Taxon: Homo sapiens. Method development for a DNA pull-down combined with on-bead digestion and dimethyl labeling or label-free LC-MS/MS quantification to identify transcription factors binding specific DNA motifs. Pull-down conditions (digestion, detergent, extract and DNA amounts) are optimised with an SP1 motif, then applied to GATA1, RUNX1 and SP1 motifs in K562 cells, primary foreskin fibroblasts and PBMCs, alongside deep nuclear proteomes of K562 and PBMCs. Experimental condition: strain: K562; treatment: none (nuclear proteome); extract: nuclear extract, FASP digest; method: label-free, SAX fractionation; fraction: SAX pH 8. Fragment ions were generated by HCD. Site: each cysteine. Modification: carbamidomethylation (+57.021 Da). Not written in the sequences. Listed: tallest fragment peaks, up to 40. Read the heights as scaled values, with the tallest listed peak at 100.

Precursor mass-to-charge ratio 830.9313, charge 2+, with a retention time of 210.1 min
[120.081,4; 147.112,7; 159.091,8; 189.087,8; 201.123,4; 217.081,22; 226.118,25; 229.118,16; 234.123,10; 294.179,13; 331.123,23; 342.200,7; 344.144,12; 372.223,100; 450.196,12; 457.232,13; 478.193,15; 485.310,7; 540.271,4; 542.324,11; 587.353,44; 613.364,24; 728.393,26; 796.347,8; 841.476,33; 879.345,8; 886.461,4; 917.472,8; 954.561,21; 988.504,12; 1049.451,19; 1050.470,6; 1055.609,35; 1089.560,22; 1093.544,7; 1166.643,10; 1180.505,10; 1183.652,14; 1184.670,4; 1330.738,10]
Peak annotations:
  372.22 y3
  1055.61 y10
  841.48 y8
  728.39 y7
  226.12 int. PQ
  613.36 y6
  331.12 b3
  217.08 b2
  954.56 y9
  229.12 int. LD
  478.19 b4
  1183.65 y11
  450.20 a4
  542.32 y5
  1166.64 y11-NH3
  1330.74 y12
  189.09 a2
  147.11 y1
  342.20 int. LLD
  485.31 y4
  120.08 immonium F
  201.12 int. LD-CO
Top candidate: SENFQTLLDAGLPQK
Est. probability: 0.99
Error: +0.8 ppm | Share of listed intensity explained: 67% | Bonds covered: 12 of 14 | Source protein: Heterogeneous nuclear ribonucleoprotein Q (SYNCRIP, O60506) | Neutral mass: 1659.848 Da